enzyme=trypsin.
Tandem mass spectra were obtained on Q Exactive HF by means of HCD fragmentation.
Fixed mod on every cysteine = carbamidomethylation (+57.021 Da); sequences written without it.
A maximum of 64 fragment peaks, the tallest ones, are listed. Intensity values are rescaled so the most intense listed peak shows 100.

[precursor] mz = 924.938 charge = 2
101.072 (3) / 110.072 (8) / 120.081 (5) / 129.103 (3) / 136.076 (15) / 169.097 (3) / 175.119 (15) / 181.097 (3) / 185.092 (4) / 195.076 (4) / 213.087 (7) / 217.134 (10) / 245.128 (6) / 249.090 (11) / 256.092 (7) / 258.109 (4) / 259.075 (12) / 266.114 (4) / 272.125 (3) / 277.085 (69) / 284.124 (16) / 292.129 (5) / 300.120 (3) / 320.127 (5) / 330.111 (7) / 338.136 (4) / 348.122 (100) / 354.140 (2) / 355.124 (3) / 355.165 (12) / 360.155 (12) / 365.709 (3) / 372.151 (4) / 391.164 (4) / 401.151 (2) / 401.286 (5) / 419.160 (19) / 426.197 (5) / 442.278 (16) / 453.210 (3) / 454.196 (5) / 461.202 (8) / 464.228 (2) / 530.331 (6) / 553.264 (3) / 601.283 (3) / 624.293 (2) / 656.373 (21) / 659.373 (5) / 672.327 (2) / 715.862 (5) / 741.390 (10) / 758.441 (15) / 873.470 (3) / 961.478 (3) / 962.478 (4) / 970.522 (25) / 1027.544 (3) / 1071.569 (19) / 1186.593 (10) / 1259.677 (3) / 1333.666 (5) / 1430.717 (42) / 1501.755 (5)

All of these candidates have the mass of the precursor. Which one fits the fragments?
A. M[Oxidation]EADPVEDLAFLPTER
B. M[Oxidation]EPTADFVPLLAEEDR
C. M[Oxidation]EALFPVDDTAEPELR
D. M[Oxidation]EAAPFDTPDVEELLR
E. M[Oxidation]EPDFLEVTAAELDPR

It's D: M[Oxidation]EAAPFDTPDVEELLR. The number of matched b and y ions is 4 for A, 2 for B, 5 for C, 16 for D and 2 for E.

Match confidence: almost certain, 99%
Peaks accounted for:
* 175.119 = y1
* 401.286 = y3
* 530.331 = y4
* 659.373 = y5
* 758.441 = y6
* 873.470 = y7
* 970.522 = y8
* 1071.569 = y9
* 1186.593 = y10
* 1333.666 = y11
* 1430.717 = y12
* 715.862 = y12(2+)
* 1501.755 = y13
* 277.085 = b2
* 348.122 = b3
* 419.160 = b4
* 213.087 = b2-CH4SO
* 259.075 = b2-H2O
* 284.124 = b3-CH4SO
* 330.111 = b3-H2O
* 355.165 = b4-CH4SO
* 401.151 = b4-H2O
* 249.090 = a2
* 320.127 = a3
* 391.164 = a4
* 169.097 = internal AP
* 217.134 = internal PF-CO
* 245.128 = internal PF
* 272.125 = internal EAA
* 360.155 = internal PFD
* 461.202 = internal PFDT
* 120.081 = immonium F